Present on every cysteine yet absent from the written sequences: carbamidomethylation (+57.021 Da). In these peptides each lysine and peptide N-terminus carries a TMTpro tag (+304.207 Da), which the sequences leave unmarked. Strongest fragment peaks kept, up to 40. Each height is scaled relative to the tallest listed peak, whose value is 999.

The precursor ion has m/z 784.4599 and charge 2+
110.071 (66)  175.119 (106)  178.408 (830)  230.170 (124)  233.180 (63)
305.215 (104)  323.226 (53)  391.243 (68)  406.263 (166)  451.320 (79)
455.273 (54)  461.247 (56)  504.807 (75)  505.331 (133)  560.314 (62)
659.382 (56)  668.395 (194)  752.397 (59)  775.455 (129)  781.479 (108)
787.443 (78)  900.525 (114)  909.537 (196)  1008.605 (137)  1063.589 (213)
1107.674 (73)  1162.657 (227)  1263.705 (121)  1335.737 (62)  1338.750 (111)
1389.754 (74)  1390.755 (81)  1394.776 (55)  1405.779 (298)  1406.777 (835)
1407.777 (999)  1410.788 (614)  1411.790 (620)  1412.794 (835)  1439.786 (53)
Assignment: TVYLQVVAAGSR, probability 0.99
Formula: C64[13C]7H119N17[15N]2O20 | Theoretical neutral mass: 1566.9054 Da | Matched intensity: 26% | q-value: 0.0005 | Protein's organism: Homo sapiens | Neutral mass: 1566.905 Da | Specificity: one end was not made by the enzyme
Fragment ions: {"175.119": "y1", "305.215": "cleaved tag", "406.263": "b1", "461.247": "y5", "505.331": "b2", "560.314": "y6", "659.382": "y7", "668.395": "b3", "775.455": "precursor-H2O++", "781.479": "b4", "787.443": "y8", "900.525": "y9", "909.537": "b5", "1008.605": "b6", "1063.589": "y10", "1107.674": "b7", "1162.657": "y11"}

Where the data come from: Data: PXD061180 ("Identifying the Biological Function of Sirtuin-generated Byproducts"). The sample derives from Homo sapiens. Experimental condition: strain: HCT116; material: cell lysate; extract: soluble fraction after 48-58 °C heat gradient; multiplexed treatments: water control, O-acetyl-ADP-ribose, ADP-ribose, nicotinamide, NAD, AMP (1 mM each). enzyme=trypsin. The spectra come from Orbitrap Fusion Lumos, and fragmentation was by HCD.